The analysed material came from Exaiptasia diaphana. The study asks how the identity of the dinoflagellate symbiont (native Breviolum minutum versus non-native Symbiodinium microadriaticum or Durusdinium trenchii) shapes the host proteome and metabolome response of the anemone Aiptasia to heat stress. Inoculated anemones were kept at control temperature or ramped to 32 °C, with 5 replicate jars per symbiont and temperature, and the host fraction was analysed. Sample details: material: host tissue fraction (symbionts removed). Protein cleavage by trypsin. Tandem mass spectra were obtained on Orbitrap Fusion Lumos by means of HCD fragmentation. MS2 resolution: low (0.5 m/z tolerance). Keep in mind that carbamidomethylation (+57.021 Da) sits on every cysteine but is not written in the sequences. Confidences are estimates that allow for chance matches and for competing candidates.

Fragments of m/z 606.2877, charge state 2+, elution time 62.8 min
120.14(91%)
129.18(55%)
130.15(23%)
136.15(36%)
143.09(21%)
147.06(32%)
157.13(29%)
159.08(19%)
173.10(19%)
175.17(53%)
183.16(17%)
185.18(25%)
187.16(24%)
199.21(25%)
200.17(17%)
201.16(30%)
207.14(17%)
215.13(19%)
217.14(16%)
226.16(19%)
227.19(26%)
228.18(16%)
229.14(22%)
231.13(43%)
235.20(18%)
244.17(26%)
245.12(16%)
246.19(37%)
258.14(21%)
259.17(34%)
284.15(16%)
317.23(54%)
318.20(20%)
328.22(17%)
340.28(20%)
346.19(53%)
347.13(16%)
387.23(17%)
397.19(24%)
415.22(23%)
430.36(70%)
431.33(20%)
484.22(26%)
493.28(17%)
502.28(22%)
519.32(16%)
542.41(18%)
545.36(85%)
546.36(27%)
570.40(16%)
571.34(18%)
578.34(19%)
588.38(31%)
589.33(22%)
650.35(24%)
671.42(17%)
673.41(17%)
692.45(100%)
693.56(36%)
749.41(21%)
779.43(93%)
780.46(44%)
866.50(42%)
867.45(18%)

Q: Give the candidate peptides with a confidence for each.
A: (-17.03)-QFSSSFDLAAR, almost certain, 99%

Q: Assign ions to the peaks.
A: immonium F (120.14), y1-H2O+ (157.13), y1+ (175.17), y2-NH3+ (229.14), a2+ (231.13), y2+ (246.19), b2+ (259.17), y3+ (317.23), b3-H2O+ (328.22), b3+ (346.19), b4-H2O+ (415.22), y4+ (430.36), y4+ M+1 (431.33), b5-H2O+ (502.28), y5+ (545.36), y5+ M+1 (546.36), b6-NH3+ (650.35), y6+ (692.45), y6+ M+1 (693.56), y7+ (779.43), y7+ M+1 (780.46), y8+ (866.50), y8+ M+1 (867.45)

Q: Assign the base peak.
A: The ion y6+ gives the peak at m/z 692.45; it corresponds to the last 6 residues (FDLAAR), charge 1+.

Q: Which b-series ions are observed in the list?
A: b2 and b3.